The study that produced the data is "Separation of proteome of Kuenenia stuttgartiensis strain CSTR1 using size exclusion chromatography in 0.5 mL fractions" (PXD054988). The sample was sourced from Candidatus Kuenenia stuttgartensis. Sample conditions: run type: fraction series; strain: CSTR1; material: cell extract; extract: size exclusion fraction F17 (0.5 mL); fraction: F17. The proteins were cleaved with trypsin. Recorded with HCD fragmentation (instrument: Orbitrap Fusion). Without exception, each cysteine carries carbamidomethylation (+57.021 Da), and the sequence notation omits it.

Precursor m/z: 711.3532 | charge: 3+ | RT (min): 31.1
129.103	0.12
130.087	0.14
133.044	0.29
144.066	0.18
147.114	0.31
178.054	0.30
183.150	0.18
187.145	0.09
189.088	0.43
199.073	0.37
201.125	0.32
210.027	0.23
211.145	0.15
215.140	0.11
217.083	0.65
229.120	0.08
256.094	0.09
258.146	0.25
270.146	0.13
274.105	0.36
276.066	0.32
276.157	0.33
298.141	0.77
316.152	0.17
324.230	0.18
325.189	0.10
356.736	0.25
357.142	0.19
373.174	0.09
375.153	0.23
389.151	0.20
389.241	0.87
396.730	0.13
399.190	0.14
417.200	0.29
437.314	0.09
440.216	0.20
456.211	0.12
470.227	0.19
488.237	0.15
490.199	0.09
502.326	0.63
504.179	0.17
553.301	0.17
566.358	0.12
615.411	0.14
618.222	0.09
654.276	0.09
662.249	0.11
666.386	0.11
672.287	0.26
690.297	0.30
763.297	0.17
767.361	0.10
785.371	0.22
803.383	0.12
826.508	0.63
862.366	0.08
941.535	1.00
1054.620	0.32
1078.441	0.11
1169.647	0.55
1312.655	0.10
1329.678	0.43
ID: DTVTGDTLCDLDNPIILEK 0.99
Modifications: only the fixed ones; Matched intensity: 85%; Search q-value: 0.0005; Protein match: Elongation factor G (fusA, Q1Q141); Protein positions: 379-397; Taxon: Kuenenia stuttgartiensis; Residues the ladder does not order: D1-T2, G5-T7
Identified fragments:
129.103	0.12 [y1-18]
130.087	0.14 [y1-17]
133.044	0.29 [Imm-C(cam)]
144.066	0.18 [unknown]
147.114	0.31 [y1]
178.054	0.30 [unknown]
183.150	0.18 [PI-28 internal]
187.145	0.09 [TL-28 internal]
189.088	0.43 [a2]
199.073	0.37 [b2-18]
201.125	0.32 [TV internal]
210.027	0.23 [unknown]
211.145	0.15 [PI internal]
215.140	0.11 [TL internal]
217.083	0.65 [b2]
229.120	0.08 [DL internal]
256.094	0.09 [TGD-18 internal]
258.146	0.25 [y2-18]
270.146	0.13 [unknown]
274.105	0.36 [TGD internal]
276.066	0.32 [CD internal]
276.157	0.33 [y2]
298.141	0.77 [b3-18]
316.152	0.17 [b3]
324.230	0.18 [PII internal]
325.189	0.10 [NPI internal]
356.736	0.25 [y6^2]
357.142	0.19 [unknown]
373.174	0.09 [VTGD internal]
375.153	0.23 [TGDT internal]
389.151	0.20 [LCD internal]
389.241	0.87 [y3]
396.730	0.13 [unknown]
399.190	0.14 [b4-18]
417.200	0.29 [b4]
437.314	0.09 [PIIL internal]
440.216	0.20 [LDNP internal]
456.211	0.12 [b5-18]
470.227	0.19 [unknown]
488.237	0.15 [unknown]
490.199	0.09 [DTLC internal]
502.326	0.63 [y4]
504.179	0.17 [CDLD internal]
553.301	0.17 [unknown]
566.358	0.12 [PIILE internal]
615.411	0.14 [y5]
618.222	0.09 [unknown]
654.276	0.09 [unknown]
662.249	0.11 [unknown]
666.386	0.11 [unknown]
672.287	0.26 [b7-18]
690.297	0.30 [b7]
763.297	0.17 [unknown]
767.361	0.10 [unknown]
785.371	0.22 [b8-18]
803.383	0.12 [b8]
826.508	0.63 [y7]
862.366	0.08 [unknown]
941.535	1.00 [y8]
1054.620	0.32 [y9]
1078.441	0.11 [b10]
1169.647	0.55 [y10]
1312.655	0.10 [y11-17]
1329.678	0.43 [y11]